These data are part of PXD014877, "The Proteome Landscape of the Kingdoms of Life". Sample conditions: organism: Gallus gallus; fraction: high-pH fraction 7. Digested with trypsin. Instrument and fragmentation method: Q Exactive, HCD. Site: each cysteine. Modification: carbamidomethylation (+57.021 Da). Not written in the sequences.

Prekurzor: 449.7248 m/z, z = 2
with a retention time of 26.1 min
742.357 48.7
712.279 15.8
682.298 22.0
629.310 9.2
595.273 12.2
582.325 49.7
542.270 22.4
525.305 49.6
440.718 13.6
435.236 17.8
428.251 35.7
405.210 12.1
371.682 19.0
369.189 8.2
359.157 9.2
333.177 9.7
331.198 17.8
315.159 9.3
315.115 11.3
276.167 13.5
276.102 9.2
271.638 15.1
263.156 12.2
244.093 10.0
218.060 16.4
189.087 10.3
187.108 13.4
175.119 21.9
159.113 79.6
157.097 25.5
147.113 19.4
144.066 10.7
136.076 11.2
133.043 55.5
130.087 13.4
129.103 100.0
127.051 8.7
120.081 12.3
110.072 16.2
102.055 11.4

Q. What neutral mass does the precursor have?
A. Neutral mass = 2 × (m/z − 1.00728) = 897.435 Da.

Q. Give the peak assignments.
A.
a2	129.10
immonium C(cam)	133.04
y6	582.33
y5	525.31
y7	742.36
y4	428.25
b2	157.10
y1	147.11
y7++	371.68
y3	331.20
int(CG)	218.06
precursor-H2O++	440.72
y1-NH3	130.09
y5++	263.16
int(CGP)	315.12

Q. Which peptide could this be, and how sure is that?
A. GVCGPPPSK (very strong)

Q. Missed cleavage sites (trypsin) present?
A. No missed sites.

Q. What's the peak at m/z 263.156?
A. The signal at m/z 263.156 is annotated y5++: the last 5 residues (PPPSK), charge 2+.

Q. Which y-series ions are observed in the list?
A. y1, y3, y4, y5, y6 and y7.